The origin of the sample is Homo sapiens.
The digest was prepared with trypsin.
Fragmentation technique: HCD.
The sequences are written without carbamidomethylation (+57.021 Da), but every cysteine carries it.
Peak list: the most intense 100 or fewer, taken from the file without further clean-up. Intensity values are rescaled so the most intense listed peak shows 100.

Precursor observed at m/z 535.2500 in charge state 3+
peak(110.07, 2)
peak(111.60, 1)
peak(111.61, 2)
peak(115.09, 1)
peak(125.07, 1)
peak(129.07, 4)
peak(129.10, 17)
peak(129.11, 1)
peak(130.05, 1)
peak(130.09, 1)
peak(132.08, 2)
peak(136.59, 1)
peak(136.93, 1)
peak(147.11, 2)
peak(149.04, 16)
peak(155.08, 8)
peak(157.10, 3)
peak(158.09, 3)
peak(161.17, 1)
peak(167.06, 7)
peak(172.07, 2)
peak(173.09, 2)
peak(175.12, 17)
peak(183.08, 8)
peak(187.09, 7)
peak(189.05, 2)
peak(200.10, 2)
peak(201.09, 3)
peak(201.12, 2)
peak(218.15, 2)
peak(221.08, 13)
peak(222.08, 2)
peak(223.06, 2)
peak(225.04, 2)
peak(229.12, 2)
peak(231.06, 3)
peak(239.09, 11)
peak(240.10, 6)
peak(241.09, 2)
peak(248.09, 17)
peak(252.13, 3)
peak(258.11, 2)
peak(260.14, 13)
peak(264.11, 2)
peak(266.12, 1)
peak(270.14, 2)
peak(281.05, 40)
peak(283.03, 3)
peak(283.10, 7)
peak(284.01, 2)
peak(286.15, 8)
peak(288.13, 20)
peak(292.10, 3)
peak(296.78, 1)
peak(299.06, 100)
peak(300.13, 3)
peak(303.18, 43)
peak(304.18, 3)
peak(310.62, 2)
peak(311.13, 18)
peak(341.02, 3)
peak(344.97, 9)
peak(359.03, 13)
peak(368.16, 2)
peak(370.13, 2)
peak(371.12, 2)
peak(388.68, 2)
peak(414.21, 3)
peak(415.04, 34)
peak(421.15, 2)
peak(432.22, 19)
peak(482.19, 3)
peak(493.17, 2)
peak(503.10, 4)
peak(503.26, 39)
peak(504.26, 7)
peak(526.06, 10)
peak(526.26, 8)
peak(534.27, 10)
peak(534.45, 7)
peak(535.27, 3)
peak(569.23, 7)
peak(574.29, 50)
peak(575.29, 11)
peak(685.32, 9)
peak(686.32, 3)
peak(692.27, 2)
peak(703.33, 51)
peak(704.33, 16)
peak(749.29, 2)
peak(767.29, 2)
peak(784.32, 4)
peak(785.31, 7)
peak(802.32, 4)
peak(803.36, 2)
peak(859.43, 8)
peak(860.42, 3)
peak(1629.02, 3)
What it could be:
1) EAQGNSSAGVEAAEQR 0.90
Mods: none; Elemental formula: C62H102N22O28; Precursor mass error: +3.0 ppm; Bond coverage: 8 of 15; Taxon: Homo sapiens; Observed mass: 1602.728 Da
Peak labels:
| m/z | ion |
|---|---|
| 175.12 | y1 |
| 303.18 | y2 |
| 432.22 | y3 |
| 503.26 | y4 |
| 252.13 | y4^2 |
| 574.29 | y5 |
| 703.33 | y6 |
| 859.43 | y8 |
| 201.09 | b2 |
| 158.09 | y1-17 |
| 286.15 | y2-17 |
| 414.21 | y3-18 |
| 685.32 | y6-18 |
| 183.08 | b2-18 |
| 311.13 | b3-18 |
| 368.16 | b4-18 |
| 569.23 | b6-18 |
| 784.32 | b9-18 |
| 785.31 | b9-17 |
| 173.09 | a2 |
| 129.07 | AG internal |
| 129.10 | GV-28 internal |
| 157.10 | GV internal |
| 172.07 | GN internal |
| 200.10 | AQ internal |
| 201.12 | VE-28 internal |
| 229.12 | VE internal |
| 240.10 | EQ-18 internal |
| 258.11 | EQ internal |
| 300.13 | QGN internal |
| 304.18 | y2 isotope |
| 504.26 | y4 isotope |
| 575.29 | y5 isotope |
| 704.33 | y6 isotope |
| 860.42 | y8 isotope |